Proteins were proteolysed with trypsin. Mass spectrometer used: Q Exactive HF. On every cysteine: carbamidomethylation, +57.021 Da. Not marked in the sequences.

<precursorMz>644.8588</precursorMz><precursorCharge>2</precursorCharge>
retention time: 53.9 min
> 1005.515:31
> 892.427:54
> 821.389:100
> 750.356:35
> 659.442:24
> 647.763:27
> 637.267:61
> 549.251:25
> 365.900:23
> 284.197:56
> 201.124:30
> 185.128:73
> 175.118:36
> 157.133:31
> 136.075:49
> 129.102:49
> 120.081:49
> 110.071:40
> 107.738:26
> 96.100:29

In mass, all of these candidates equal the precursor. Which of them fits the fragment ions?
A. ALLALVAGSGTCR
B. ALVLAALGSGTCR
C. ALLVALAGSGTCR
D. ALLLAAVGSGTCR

ALVLAALGSGTCR (B). Matched b and y ions per candidate: 3 for A, 8 for B, 5 for C and 3 for D.

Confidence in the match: confident, 99%
Peak assignments: 157.133: a2 | 175.118: y1 | 185.128: b2 | 284.197: b3 | 637.267: y6 | 750.356: y7 | 821.389: y8 | 892.427: y9 | 1005.515: y10